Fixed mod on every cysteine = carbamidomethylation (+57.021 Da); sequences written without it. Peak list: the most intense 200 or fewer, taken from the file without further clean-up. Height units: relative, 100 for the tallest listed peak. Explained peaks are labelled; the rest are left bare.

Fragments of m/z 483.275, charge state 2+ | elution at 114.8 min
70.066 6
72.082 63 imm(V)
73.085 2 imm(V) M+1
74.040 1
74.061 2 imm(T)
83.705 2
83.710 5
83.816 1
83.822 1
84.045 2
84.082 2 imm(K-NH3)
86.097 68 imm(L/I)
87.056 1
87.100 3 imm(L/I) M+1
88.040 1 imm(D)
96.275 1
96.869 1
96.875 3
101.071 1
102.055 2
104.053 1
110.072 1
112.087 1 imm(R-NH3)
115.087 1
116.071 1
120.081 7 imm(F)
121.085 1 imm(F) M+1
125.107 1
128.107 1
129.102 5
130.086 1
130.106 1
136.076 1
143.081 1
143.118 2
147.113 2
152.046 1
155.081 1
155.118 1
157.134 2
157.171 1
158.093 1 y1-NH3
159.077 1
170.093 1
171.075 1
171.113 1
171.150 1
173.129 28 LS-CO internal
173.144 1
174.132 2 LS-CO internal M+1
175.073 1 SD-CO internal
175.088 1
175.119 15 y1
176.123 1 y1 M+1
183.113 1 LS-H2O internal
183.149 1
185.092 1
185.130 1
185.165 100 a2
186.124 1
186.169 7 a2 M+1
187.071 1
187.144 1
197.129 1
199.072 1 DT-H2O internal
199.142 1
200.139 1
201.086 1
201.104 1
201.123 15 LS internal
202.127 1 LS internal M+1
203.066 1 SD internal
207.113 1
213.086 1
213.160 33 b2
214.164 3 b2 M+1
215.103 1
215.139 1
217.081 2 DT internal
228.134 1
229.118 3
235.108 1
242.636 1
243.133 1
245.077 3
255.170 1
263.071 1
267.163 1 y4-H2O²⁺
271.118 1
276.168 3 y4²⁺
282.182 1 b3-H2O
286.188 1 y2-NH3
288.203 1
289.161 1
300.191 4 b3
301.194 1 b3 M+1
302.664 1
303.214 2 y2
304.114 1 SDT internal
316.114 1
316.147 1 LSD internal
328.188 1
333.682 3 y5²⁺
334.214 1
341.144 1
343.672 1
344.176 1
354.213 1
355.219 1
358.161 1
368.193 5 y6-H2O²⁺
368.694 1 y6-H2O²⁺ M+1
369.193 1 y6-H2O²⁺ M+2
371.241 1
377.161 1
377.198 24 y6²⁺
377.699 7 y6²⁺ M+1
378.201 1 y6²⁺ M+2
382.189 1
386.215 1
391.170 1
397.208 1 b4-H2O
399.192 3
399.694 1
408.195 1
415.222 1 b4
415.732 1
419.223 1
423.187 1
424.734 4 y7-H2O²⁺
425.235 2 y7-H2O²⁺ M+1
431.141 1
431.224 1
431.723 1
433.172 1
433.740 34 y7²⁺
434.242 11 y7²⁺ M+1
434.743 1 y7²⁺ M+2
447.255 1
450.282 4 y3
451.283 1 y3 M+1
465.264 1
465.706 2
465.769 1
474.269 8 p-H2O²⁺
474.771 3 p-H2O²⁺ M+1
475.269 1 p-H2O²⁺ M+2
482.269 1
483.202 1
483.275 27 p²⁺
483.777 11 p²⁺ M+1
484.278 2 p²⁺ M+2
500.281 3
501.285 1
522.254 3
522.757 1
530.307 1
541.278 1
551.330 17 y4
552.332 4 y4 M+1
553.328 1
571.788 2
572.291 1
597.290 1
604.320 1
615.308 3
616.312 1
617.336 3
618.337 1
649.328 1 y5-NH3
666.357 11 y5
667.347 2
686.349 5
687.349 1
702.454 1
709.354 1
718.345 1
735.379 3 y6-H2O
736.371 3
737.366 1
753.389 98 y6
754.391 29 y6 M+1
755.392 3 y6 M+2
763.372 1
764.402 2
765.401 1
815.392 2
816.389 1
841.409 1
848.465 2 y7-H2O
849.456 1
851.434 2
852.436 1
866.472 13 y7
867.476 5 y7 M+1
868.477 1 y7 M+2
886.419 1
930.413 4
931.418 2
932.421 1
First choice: VLSDTFKR
Posterior probability: 99%
Lower-ranked matches: none
Modified residues: none
Stretches of unproven order: none

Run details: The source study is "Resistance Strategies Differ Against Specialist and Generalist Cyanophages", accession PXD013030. Experimental condition: organism: Synechococcus; treatment: cyanophage infection. Proteins were digested with trypsin. Data were collected with HCD fragmentation on Q Exactive.